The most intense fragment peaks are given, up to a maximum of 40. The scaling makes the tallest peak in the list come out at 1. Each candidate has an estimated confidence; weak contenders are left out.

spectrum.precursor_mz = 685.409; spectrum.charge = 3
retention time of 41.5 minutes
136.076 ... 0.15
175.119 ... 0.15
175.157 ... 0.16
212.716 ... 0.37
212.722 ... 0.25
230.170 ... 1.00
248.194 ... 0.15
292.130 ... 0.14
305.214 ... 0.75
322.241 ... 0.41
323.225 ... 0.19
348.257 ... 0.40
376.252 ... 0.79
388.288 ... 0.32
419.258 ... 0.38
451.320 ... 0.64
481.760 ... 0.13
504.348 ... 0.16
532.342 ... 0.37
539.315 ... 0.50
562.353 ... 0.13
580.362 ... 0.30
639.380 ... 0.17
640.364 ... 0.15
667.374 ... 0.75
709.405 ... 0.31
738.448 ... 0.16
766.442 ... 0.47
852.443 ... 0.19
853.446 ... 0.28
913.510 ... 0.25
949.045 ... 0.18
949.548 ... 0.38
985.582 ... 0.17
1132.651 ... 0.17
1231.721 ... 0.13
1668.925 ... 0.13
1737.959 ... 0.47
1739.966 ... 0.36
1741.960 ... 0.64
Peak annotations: 136.076 immonium Y; 305.214 whole tag; 348.257 a1; 376.252 b1; 451.320 y1; 539.315 b2; 562.353 y2-H2O; 580.362 y2; 639.380 a3; 667.374 b3; 709.405 y3; 738.448 a4; 766.442 b4; 913.510 b5
Best candidate: [TMTpro]-AYQVFK[TMTpro]EEK[TMTpro]
How sure: 99%
Competing matches: none
Modifications: a TMTpro tag on the N-terminus, a TMTpro tag on K6 and a TMTpro tag on K9
Molecular formula: C77[13C]21H155N15[15N]6O25
Calculated mass: 2053.2030 Da
Intensity explained: 44%
Bond coverage: 8 of 8
From protein: LanC like glutathione S-transferase 2 (Lancl2, A0ABK0LJ32)
Location: 398-406
Taxon: Rattus norvegicus
Measured neutral mass: 2053.205 Da
Residues the ladder does not order: none

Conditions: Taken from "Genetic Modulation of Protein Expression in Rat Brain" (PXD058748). Organism: Rattus norvegicus. Sample details: material: whole brain. Proteins were subjected to digestion with trypsin. Acquired on Orbitrap Fusion with HCD.